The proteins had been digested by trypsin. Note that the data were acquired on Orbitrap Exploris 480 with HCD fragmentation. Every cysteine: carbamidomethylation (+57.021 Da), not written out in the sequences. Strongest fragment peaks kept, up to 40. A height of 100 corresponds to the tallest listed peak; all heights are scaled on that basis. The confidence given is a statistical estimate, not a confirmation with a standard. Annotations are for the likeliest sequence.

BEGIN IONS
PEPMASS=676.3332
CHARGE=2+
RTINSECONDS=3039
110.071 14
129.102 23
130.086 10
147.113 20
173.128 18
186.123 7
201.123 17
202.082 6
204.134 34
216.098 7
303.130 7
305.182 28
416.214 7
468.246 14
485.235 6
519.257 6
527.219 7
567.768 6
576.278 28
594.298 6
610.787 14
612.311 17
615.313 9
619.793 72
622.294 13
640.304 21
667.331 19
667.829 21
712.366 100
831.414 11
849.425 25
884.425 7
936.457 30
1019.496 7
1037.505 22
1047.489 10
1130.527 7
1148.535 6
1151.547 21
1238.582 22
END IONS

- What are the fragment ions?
  147.113,y_1
204.134,y_2
305.182,y_3
468.246,y_4
615.313,y_5
712.366,y_6
849.425,y_7
936.457,y_8
1037.505,y_9
519.257,y_9++
1151.547,y_10
576.278,y_10++
1238.582,y_11
619.793,y_11++
201.123,b_2
416.214,b_4
640.304,b_6
884.425,b_8
1047.489,b_9
1148.535,b_10
129.102,y_1-H2O
130.086,y_1-NH3
186.123,y_2-H2O
831.414,y_7-H2O
1019.496,y_9-H2O
567.768,y_10-NH3++
610.787,y_11-H2O++
485.235,b_5-H2O
622.294,b_6-H2O
1130.527,b_10-H2O
173.128,a_2
612.311,a_6
667.331,p-H2O++
667.829,p-NH3++
202.082,internal-SN
216.098,internal-NT
303.130,internal-SNT
110.071,imm(H)

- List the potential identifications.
  ISNTSHPFYTGK, 99%

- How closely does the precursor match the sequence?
  Calculated m/z 676.3357 implies an error of -3.7 ppm.

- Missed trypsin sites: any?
  No, none.